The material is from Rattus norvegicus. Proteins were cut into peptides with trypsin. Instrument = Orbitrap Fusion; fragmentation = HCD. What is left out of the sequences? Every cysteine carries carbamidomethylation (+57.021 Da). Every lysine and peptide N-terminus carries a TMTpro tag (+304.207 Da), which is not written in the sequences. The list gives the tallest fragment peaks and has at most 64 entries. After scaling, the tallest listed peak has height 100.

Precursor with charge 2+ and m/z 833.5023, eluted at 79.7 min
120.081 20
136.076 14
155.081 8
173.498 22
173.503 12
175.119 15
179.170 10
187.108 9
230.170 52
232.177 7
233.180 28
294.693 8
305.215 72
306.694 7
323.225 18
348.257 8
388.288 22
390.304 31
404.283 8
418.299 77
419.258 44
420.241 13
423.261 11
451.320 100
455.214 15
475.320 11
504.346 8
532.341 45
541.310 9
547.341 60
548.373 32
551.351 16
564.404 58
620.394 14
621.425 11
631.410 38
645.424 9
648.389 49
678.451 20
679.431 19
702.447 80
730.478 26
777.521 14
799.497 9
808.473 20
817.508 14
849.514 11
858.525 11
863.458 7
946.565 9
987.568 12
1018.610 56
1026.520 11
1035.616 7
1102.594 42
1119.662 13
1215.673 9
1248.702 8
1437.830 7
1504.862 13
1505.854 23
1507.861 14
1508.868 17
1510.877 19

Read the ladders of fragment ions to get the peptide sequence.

Precursor at m/z 833.5023 and 2+, hence neutral mass 1664.990 Da.

y ladder as read from the C-terminus, with water plus a proton (19.018) as the base:
y1 451.320: +432.302 = K(+304.21)
y2 564.404: +113.084 = L/I
y3 679.431: +115.027 = D
y4 808.473: +129.042 = E
y6 1018.610: +210.137 = possibly L/I + P (order not shown)
y7 1119.662: +101.052 = T
y8 1248.702: +129.040 = E
What remains between the final y ion and the whole peptide (MH+)? 417.30 = L/I with the terminal +304.21

Reading from the N-terminal end, the b series starts at a proton (1.007):
b1 418.299: +417.292 = L/I with the terminal +304.21
b2 547.341: +129.042 = E
b3 648.389: +101.048 = T
b5 858.525: +210.136 = possibly L/I + P (order not shown)
b6 987.568: +129.043 = E
b7 1102.594: +115.026 = D
b8 1215.673: +113.079 = L/I
Gap between the last b ion and the whole peptide (MH+, less water): 432.31 = K(+304.21)

That gives LET(210.136 Da)EDLK; these steps do not settle the rest. Any L could be I.

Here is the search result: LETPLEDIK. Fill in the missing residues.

210.136: PL, 210.137 by calculation
Calculated mass 1664.985 Da; observed 1664.990 Da.

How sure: 0.99
Ion assignments: 305.22: cleaved tag, 390.30: a1, 418.30: b1, 451.32: y1, 455.21: int PLED, 547.34: b2, 564.40: y2, 620.39: a3, 648.39: b3, 679.43: y3, 808.47: y4, 858.53: b5, 987.57: b6, 1018.61: y6, 1102.59: b7, 1119.66: y7, 1215.67: b8, 1248.70: y8